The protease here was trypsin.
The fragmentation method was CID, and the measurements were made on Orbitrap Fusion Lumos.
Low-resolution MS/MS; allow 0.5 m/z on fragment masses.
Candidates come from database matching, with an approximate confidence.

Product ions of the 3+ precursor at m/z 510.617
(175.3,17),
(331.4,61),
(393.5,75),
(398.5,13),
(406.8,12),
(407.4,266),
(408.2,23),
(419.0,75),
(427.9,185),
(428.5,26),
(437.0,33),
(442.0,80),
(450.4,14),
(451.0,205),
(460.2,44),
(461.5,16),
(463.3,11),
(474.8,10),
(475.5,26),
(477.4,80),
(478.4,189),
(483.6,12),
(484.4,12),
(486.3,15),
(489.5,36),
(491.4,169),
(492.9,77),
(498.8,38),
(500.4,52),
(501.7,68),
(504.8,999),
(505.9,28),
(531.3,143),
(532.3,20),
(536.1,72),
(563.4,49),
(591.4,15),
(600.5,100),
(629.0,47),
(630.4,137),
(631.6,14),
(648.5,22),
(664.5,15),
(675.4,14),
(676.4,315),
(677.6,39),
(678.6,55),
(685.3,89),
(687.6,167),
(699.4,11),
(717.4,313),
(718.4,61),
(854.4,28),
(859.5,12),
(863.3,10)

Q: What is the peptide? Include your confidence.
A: (tmtpro)-SGGGLHSVAEGVR (0.99)

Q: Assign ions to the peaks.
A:
ion	m/z
precursor-H2O+++	504.8
b5	676.4
y7	717.4
b6++	407.4
b7++	451.0
a3	478.4
y8++	427.9
b8-H2O++	491.4
y5	531.3
y6	630.4
b10++	600.5
b7-H2O++	442.0
b9++	536.1
y3	331.4
y7 M+1	718.4
b12++	678.6
b8++	500.4
b4	563.4
b11++	629.0
y4	460.2
b5 M+1	677.6
y8	854.4
a5	648.5
y5 M+1	532.3
y6 M+1	631.6

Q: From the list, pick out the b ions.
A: b4, b5, b6, b7, b8, b9, b10, b11 and b12.

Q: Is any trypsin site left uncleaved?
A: There are none.

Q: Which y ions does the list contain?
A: y3, y4, y5, y6, y7 and y8.